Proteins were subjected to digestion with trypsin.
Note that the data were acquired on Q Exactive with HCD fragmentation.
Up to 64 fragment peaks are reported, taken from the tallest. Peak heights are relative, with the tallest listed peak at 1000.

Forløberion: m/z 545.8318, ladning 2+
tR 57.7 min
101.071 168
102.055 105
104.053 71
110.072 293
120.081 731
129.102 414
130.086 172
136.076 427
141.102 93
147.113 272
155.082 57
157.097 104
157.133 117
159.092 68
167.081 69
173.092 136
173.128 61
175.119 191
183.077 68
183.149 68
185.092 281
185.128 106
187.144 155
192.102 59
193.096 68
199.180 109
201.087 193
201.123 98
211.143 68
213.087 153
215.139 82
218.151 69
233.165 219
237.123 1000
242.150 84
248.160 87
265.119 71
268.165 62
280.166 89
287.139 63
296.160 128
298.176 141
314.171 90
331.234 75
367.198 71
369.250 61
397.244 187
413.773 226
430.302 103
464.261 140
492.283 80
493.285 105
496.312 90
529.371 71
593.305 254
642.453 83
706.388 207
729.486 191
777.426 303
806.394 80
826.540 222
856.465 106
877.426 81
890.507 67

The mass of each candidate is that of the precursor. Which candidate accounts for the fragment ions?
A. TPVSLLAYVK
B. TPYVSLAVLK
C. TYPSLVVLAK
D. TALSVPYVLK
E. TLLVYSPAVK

C

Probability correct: 0.90
Assigned peaks:
147.113: y1+
218.151: y2+
331.234: y3+
430.302: y4+
529.371: y5+
642.453: y6+
729.486: y7+
826.540: y8+
413.773: y8++
265.119: b2+
129.102: y1-H2O+
130.086: y1-NH3+
201.123: y2-NH3+
237.123: a2+
280.166: int PSL-H2O
298.176: int PSL
397.244: int PSLV
496.312: int PSLVV
136.076: immonium Y